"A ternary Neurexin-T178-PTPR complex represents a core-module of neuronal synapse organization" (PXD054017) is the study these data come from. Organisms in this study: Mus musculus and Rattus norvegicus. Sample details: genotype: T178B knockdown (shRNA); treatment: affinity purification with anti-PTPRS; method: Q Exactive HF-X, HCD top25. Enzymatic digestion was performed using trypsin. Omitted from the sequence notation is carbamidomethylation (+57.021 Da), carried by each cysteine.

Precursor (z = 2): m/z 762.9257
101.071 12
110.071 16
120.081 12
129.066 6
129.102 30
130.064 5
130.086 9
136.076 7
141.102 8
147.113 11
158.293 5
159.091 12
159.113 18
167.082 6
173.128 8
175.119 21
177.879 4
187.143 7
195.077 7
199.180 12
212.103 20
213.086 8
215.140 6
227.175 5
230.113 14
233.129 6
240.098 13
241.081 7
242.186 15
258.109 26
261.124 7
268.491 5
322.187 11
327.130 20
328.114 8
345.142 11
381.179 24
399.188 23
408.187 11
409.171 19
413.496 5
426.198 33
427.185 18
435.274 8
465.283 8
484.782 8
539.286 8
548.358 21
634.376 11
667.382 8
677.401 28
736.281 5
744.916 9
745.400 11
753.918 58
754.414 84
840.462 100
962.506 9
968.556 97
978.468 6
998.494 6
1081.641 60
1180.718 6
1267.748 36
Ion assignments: y1 +R 175.12, y2 +F 322.19, y3 +L 435.27, y4 +L 548.36, y5 +E 677.40, y6 +Y 840.46, y7 +K 968.56, y7^2 484.78, y8 +I 1081.64, y9 +V 1180.72, y10 +S 1267.75, y10^2 634.38, b2 +QE 258.11, b3 +S 345.14, b2-H2O 240.10, b2-NH3 241.08, b3-H2O 327.13, b3-NH3 328.11, b4-H2O 426.20, b4-NH3 427.19, b5-H2O 539.29, b6-H2O 667.38, a1 101.07, a2 230.11, parent-H2O^2 753.92, parent-NH3^2 754.41, internal-LL-CO 199.18, internal-LL 227.18, internal-IK 242.19, Imm-F 120.08, Imm-Y 136.08
Likeliest peptide: QESVIKYELLFR (0.99)
Modifications: none; Molecular formula: C71H113N17O20; Monoisotopic mass: 1523.8348 Da; Precursor error: +1.4 ppm; Matched intensity: 70%; Backbone bonds with an ion: 10 of 11; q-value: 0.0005; Residues the ladder does not order: Q1-E2